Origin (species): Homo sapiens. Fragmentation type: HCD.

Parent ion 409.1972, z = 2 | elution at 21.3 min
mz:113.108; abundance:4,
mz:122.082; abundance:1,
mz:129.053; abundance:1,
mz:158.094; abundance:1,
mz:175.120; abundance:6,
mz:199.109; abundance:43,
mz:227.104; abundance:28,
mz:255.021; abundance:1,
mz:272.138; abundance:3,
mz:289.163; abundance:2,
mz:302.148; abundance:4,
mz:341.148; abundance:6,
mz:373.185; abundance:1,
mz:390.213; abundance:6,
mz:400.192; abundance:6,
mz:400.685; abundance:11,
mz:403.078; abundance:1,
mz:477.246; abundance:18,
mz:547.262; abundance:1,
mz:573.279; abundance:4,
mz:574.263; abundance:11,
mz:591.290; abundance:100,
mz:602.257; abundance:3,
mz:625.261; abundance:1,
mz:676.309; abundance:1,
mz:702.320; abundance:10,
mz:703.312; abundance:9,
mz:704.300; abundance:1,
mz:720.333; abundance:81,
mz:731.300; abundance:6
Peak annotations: y1 175.120, y2 289.163, y3 390.213, y4 477.246, y5 591.290, y6 720.333, b2 227.104, b3 341.148, y1-NH3 158.094, y2-NH3 272.138, y3-NH3 373.185, y5-H2O 573.279, y5-NH3 574.263, y6-H2O 702.320, y6-NH3 703.312, b6-H2O 625.261, a2 199.109, precursor-H2O 2+ 400.192, precursor-NH3 2+ 400.685
Possible sequences: {"PENSTNR": "99%"}
Chemical formula: C31H52N12O14
Precursor mass error: +8.9 ppm
Bond coverage: 6 of 6
Species: Homo sapiens